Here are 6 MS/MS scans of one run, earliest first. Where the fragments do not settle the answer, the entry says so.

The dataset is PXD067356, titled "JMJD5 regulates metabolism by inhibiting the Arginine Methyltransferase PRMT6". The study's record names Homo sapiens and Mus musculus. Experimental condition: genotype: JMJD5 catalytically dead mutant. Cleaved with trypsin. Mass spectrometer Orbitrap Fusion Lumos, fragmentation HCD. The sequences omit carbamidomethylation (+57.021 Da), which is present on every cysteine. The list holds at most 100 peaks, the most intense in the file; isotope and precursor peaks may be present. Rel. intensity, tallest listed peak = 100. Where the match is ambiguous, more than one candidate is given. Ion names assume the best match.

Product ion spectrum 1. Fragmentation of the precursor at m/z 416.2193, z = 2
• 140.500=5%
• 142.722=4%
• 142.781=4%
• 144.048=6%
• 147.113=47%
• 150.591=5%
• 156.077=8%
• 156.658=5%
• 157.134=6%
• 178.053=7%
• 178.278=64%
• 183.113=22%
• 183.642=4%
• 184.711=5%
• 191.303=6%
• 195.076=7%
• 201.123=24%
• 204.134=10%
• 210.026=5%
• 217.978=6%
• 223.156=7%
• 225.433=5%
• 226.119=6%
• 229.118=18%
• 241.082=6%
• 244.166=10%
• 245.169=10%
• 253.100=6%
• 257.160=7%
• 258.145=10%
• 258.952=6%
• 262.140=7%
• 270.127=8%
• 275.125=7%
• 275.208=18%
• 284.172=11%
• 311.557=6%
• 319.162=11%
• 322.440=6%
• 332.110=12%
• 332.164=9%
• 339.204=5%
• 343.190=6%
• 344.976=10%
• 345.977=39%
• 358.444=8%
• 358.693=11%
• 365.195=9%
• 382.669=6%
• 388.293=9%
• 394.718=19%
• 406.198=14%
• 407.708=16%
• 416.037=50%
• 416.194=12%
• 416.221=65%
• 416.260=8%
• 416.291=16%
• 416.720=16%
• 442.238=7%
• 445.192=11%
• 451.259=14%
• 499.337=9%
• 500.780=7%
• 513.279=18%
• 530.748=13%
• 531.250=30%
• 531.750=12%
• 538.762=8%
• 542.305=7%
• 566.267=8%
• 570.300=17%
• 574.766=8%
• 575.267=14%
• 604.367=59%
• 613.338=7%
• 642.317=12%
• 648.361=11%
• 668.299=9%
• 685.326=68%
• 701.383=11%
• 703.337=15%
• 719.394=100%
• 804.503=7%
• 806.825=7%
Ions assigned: none
Peptide: no peptide assigned

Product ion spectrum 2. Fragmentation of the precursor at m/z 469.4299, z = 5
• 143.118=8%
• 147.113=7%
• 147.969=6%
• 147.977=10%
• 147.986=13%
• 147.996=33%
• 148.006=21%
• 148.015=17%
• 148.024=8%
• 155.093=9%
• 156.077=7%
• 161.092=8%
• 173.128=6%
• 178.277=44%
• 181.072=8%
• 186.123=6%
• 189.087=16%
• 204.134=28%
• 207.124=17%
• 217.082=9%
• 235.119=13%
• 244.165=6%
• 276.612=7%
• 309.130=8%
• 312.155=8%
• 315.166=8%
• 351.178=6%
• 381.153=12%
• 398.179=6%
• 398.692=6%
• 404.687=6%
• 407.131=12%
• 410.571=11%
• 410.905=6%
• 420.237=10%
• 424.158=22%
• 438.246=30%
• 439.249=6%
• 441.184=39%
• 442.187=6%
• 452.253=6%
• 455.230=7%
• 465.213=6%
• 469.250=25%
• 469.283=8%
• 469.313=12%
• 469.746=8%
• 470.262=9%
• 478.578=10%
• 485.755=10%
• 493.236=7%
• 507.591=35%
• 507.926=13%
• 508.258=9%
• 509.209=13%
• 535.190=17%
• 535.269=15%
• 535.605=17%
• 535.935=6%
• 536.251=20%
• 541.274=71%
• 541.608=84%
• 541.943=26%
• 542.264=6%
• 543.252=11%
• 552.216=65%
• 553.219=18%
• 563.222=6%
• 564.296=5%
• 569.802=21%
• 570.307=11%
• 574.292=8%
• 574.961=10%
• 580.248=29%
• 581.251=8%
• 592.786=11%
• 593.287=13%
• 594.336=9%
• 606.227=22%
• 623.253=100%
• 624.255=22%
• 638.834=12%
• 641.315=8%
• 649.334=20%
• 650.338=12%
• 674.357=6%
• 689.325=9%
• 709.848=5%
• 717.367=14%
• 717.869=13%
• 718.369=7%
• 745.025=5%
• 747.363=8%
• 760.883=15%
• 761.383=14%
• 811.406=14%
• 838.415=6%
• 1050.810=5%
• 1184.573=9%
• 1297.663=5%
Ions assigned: 147.113 [y1 +K], 204.134 [y2 +G], 438.246 [y4 +PH], 594.336 [y6 +GV], 569.802 [y11^2+], 717.367 [y14^2+ +SAH], 478.578 [y14^3+], 760.883 [y15^2+ +S], 507.591 [y15^3+], 811.406 [y16^2+ +T], 541.274 [y16^3+], 574.292 [y17^3+ +V], 181.072 [b1 +[Carbamyl]-H], 309.130 [b2 +Q], 424.158 [b3 +D], 552.216 [b4 +Q], 276.612 [b4^2+], 623.253 [b5 +A], 186.123 [y2-18], 420.237 [y4-18], 407.131 [b3-17], 535.190 [b4-17], 606.227 [b5-17], 351.178 [int. GHGV], 439.249 [y4 iso1], 507.926 [y15^3+ iso1], 508.258 [y15^3+ iso2], 541.608 [y16^3+ iso1], 541.943 [y16^3+ iso2], 553.219 [b4 iso1], 570.307 [y11^2+ iso1], 624.255 [b5 iso1], 717.869 [y14^2+ iso1], 718.369 [y14^2+ iso2], 761.383 [y15^2+ iso1]
Peptide: [Carbamyl]-HQDQAVTSSAHHRGGHGVPHGK (probable)

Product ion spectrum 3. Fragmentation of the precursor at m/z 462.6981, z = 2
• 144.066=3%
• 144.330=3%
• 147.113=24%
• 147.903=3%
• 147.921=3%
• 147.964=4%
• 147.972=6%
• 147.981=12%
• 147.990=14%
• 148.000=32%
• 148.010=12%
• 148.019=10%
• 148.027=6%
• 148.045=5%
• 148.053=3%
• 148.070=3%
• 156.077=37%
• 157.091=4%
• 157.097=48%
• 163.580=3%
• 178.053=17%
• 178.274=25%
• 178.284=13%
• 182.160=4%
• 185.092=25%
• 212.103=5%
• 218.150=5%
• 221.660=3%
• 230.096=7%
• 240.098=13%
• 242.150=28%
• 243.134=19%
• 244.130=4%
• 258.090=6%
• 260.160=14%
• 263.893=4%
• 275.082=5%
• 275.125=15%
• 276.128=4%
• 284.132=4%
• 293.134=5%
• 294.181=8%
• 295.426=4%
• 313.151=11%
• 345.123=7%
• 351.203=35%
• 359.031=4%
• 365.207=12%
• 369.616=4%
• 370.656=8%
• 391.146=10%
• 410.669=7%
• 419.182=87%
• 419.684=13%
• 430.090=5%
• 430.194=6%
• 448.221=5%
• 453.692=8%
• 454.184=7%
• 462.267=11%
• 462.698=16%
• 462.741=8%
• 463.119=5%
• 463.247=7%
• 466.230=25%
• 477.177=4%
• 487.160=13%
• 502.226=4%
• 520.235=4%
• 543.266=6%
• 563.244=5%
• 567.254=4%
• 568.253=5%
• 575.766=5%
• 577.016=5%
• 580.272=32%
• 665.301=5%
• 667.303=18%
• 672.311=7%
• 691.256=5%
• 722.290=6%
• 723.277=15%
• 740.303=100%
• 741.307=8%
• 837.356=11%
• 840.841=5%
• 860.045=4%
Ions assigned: 147.113 [y1 +K], 294.181 [y2 +F], 351.203 [y3 +G], 466.230 [y4 +N[Deamidated]], 580.272 [y5 +N], 740.303 [y6 +C], 370.656 [y6^2+], 837.356 [y7 +P], 419.182 [y7^2+], 185.092 [b2 +SP], 345.123 [b3 +C], 448.221 [y4-18], 563.244 [y5-17], 723.277 [y6-17], 410.669 [y7-17^2+], 157.097 [a2], 453.692 [precursor-18^2+], 454.184 [precursor-17^2+], 462.698 [precursor^2+], 230.096 [int. PC-28], 258.090 [int. PC], 275.082 [int. CN], 487.160 [int. PCNN[Deamidated]], 419.684 [y7^2+ iso1], 741.307 [y6 iso1]
Peptide: SPCNN[Deamidated]GFK (secure)

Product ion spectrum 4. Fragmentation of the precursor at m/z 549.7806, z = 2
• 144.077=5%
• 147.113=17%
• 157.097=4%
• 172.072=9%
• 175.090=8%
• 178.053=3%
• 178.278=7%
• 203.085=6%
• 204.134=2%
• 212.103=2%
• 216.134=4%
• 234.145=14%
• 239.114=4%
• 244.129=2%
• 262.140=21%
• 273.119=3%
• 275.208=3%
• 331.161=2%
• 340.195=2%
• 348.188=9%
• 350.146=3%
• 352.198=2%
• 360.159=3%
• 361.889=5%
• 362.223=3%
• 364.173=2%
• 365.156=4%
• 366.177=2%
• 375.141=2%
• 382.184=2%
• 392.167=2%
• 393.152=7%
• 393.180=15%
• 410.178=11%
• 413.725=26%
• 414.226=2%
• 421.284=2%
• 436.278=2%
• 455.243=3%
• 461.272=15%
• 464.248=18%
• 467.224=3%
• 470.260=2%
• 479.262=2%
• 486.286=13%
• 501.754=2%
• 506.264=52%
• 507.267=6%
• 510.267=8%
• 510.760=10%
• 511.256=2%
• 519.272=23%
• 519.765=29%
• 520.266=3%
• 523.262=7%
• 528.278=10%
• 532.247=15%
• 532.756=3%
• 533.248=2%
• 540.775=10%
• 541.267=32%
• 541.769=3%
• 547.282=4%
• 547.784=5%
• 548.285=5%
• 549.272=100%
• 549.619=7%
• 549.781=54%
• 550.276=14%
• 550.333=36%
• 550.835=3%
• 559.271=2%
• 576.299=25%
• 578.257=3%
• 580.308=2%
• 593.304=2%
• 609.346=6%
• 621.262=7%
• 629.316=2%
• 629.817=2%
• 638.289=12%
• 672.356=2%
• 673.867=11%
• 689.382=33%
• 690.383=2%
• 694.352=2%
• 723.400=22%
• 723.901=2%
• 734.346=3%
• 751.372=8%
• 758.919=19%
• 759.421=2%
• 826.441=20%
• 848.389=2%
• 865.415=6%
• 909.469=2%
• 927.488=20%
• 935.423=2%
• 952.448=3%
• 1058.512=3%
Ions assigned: 147.113 [y1 +K], 234.145 [y2 +S], 348.188 [y3 +N], 461.272 [y4 +I], 576.299 [y5 +D], 689.382 [y6 +I], 826.441 [y7 +H], 413.725 [y7^2+], 927.488 [y8 +T], 464.248 [y8^2+], 172.072 [b1 +[Carbamyl]-Q], 273.119 [b2 +T], 410.178 [b3 +H], 523.262 [b4 +I], 638.289 [b5 +D], 751.372 [b6 +I], 865.415 [b7 +N], 952.448 [b8 +S], 216.134 [y2-18], 331.161 [y3-17], 559.271 [y5-17], 672.356 [y6-17], 455.243 [y8-18^2+], 392.167 [b3-18], 393.152 [b3-17], 621.262 [b5-17], 734.346 [b6-17], 848.389 [b7-17], 935.423 [b8-17], 144.077 [a1], 382.184 [a3], 540.775 [precursor-18^2+], 541.267 [precursor-17^2+], 549.781 [precursor^2+], 239.114 [int. TH], 352.198 [int. THI], 366.177 [int. HID], 467.224 [int. THID], 479.262 [int. HIDI], 414.226 [y7^2+ iso1], 541.769 [precursor-17^2+ iso1], 690.383 [y6 iso1]
Peptide: [Carbamyl]-QTHIDINSK (probable)

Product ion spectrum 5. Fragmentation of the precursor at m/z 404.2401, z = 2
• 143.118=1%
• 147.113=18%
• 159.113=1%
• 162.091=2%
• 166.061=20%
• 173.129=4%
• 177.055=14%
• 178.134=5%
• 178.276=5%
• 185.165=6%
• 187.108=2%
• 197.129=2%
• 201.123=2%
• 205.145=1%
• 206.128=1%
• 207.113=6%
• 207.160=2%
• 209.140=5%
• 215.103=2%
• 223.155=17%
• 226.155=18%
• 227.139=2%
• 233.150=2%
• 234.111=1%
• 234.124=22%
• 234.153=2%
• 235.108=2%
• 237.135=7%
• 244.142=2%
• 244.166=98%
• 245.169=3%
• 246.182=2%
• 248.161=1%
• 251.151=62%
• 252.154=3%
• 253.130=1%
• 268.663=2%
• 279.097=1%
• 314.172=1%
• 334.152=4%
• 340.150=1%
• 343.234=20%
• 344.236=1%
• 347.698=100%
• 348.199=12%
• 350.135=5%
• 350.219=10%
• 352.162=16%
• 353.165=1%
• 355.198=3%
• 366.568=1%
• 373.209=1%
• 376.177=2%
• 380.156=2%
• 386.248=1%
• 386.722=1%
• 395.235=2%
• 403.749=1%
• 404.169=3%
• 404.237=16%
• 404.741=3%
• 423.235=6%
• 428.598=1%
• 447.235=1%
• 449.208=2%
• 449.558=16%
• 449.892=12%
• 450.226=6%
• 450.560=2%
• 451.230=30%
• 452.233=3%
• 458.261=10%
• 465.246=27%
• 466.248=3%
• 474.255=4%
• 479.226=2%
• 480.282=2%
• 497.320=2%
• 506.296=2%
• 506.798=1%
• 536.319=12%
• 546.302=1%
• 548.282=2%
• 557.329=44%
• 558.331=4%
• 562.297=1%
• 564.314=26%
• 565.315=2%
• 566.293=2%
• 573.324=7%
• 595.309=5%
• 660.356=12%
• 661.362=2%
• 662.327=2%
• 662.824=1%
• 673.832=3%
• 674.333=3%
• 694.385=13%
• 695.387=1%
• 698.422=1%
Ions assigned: 147.113 [y1 +K], 244.166 [y2 +P], 343.234 [y3 +V], 458.261 [y4 +D], 557.329 [y5 +V], 694.385 [y6 +H], 347.698 [y6^2+], 251.151 [b2 +LH], 350.219 [b3 +V], 465.246 [b4 +D], 564.314 [b5 +V], 226.155 [y2-18], 227.139 [y2-17], 447.235 [b4-18], 546.302 [b5-18], 223.155 [a2], 536.319 [a5], 395.235 [precursor-18^2+], 404.237 [precursor^2+], 187.108 [int. VD-28], 197.129 [int. VP], 209.140 [int. HV-28], 215.103 [int. VD], 237.135 [int. HV], 314.172 [int. VDV], 352.162 [int. HVD], 451.230 [int. HVDV], 245.169 [y2 iso1], 252.154 [b2 iso1], 344.236 [y3 iso1], 348.199 [y6^2+ iso1], 353.165 [int. HVD iso1], 404.741 [precursor^2+ iso1], 452.233 [int. HVDV iso1], 466.248 [b4 iso1], 558.331 [y5 iso1], 565.315 [b5 iso1], 695.387 [y6 iso1]
Peptide: LHVDVPK (secure)

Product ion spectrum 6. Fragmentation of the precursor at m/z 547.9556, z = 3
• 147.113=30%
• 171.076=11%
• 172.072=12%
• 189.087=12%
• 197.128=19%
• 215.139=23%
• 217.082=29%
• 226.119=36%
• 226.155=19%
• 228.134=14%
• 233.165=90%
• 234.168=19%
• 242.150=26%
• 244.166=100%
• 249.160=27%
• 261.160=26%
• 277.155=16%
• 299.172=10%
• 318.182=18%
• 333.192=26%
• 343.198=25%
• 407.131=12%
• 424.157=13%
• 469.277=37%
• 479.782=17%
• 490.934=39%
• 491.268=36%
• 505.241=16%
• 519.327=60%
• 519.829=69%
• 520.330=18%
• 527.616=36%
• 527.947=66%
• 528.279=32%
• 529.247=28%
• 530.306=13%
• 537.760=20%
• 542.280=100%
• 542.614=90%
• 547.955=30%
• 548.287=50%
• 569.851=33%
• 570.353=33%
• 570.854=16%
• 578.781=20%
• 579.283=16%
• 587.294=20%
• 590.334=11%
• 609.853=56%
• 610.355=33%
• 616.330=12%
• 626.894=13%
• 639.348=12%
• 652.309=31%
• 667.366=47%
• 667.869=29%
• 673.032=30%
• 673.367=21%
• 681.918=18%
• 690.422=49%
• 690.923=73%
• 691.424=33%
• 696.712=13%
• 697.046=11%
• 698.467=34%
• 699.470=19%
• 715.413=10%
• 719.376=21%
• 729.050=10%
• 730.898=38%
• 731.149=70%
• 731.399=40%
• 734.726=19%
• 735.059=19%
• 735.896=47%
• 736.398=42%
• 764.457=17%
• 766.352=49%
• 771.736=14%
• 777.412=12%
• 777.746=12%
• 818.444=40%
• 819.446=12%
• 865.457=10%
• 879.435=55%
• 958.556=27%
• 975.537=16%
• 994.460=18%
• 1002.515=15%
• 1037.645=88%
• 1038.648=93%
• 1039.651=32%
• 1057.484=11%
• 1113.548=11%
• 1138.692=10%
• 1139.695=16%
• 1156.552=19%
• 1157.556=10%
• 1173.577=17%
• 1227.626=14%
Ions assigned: 147.113 [y1 +K], 244.166 [y2 +P], 469.277 [y4 +PQ], 715.413 [y6 +FV], 609.853 [y10^2+], 667.366 [y11^2+ +D], 735.896 [y12^2+ +H], 490.934 [y12^3+], 172.072 [b1 +[Carbamyl]-Q], 424.157 [b3 +HD], 537.760 [b8^2+], 1173.577 [b9 +V], 587.294 [b9^2+], 226.155 [y2-18], 407.131 [b3-17], 1057.484 [b8-17], 529.247 [b8-17^2+], 1156.552 [b9-17], 578.781 [b9-17^2+], 542.280 [precursor-17^3+], 547.955 [precursor^3+], 491.268 [int. FFVP], 542.614 [precursor-17^3+ iso1], 548.287 [precursor^3+ iso1], 579.283 [b9-17^2+ iso1], 610.355 [y10^2+ iso1], 667.869 [y11^2+ iso1], 736.398 [y12^2+ iso1], 1157.556 [b9-17 iso1]
Peptide: [Carbamyl]-QHDIRSFFVPQPK (favoured)